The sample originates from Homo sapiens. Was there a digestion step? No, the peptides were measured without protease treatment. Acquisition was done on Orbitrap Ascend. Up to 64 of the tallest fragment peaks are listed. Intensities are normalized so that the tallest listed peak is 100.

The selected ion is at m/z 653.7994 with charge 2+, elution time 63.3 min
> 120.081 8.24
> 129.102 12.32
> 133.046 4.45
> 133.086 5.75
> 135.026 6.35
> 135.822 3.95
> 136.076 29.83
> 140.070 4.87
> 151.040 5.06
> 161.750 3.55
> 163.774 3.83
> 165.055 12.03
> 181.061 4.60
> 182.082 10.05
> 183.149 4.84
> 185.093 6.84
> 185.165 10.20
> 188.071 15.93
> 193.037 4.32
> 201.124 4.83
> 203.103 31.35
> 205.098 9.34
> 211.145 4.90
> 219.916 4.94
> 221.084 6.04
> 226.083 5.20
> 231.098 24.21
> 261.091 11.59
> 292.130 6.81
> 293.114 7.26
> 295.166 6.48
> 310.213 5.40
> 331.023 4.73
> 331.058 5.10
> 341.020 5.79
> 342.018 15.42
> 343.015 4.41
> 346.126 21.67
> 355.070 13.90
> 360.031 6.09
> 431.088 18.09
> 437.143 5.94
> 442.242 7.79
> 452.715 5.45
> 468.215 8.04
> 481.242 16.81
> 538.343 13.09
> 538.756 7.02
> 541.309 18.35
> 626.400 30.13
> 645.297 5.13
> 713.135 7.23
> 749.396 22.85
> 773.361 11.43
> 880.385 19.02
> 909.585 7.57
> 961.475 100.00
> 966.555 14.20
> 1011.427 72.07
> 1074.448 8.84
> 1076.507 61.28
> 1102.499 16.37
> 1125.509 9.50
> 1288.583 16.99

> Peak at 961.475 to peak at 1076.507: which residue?
The observed gap, 115.032, agrees with the residue mass of aspartate (D), 115.027.

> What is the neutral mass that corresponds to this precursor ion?
A neutral mass of 1305.584 Da follows from (m/z − 1.00728) × 2.

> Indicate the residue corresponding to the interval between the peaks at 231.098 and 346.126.
Measured gap 115.028 versus residue mass 115.027: a match to aspartate (D).

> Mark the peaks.
| m/z | ion |
|---|---|
| 205.098 | y1 |
| 292.130 | y2 |
| 749.396 | y6 |
| 961.475 | y8 |
| 481.242 | y8^2 |
| 1076.507 | y9 |
| 538.756 | y9^2 |
| 231.098 | b2 |
| 346.126 | b3 |
| 1102.499 | b10 |
| 203.103 | a2 |

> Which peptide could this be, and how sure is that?
TEDPDLRTSSW
Confidence: 99%
Alternatives: none close

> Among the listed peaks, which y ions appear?
y1, y2, y6, y8 and y9.

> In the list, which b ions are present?
b2, b3 and b10.